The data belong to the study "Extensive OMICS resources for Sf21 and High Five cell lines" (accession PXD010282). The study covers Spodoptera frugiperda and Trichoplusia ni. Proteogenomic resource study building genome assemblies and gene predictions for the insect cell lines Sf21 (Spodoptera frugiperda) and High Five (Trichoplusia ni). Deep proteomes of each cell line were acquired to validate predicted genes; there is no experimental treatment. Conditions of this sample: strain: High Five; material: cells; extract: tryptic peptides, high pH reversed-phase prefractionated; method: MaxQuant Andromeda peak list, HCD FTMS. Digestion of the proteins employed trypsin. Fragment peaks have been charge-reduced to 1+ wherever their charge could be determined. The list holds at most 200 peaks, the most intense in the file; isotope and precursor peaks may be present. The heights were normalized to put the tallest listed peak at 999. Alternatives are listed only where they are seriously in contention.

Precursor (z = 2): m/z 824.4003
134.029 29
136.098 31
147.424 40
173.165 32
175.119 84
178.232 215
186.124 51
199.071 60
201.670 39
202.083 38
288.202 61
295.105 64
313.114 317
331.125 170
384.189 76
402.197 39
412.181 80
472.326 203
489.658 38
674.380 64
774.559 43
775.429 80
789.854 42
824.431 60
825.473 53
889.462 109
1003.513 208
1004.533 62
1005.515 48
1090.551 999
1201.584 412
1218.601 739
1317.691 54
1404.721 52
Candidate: ESNVQSNNTSDAILR
Estimated confidence: very strong, 99%
Mass error: +0.0 ppm
Cleavages seen: 10 of 14
Source protein: BRISC complex subunit FAM175B-like (LOC113497959, A0A7E5VZ35)
Residues: 199-213
Observed mass: 1646.786 Da
Stretches of unproven order: E1-N3, S10-D11, A12-I13
Marked peaks:
m/z 175.119: y1+
m/z 199.071: b2-H2O+
m/z 202.083: internal SN
m/z 288.202: y2+
m/z 313.114: b3-H2O+
m/z 331.125: b3+
m/z 412.181: b4-H2O+
m/z 472.326: y4+
m/z 674.380: y6+
m/z 775.429: y7+
m/z 889.462: y8+
m/z 1003.513: y9+
m/z 1090.551: y10+
m/z 1201.584: y11-NH3+
m/z 1218.601: y11+
m/z 1317.691: y12+